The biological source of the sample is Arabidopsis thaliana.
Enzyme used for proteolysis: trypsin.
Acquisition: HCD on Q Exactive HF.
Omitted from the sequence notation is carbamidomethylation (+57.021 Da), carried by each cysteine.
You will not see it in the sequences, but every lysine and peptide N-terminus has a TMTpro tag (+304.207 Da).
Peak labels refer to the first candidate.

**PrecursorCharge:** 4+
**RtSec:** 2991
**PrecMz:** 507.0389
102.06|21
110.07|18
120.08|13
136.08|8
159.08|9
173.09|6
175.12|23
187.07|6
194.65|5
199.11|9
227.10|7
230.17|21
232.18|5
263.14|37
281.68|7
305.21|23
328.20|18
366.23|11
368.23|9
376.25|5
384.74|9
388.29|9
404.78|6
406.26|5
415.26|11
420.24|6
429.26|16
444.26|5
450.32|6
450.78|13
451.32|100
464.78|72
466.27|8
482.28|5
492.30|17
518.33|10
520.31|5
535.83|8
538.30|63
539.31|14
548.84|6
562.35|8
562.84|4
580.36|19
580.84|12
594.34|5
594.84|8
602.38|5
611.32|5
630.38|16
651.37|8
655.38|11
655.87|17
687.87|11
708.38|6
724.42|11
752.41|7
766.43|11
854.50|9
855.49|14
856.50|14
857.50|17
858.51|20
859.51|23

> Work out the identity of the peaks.
451.32 -> y1 +K | 580.36 -> y2 +E | 766.43 -> y4 +DA | 420.24 -> b1 +D | 429.26 -> b5²⁺ | 464.78 -> b6²⁺ +A | 538.30 -> b7²⁺ +M[+15.9949] | 594.84 -> b8²⁺ +I | 687.87 -> b10²⁺ +AD | 562.35 -> y2-H2O | 281.68 -> y2-H2O²⁺ | 655.38 -> b3-H2O | 328.20 -> b3-H2O²⁺ | 159.08 -> int AD-CO | 187.07 -> int AD | 102.06 -> Imm-E | 305.21 -> intact tag

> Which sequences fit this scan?
DRPAIAM[+15.9949]IADAEK (0.99)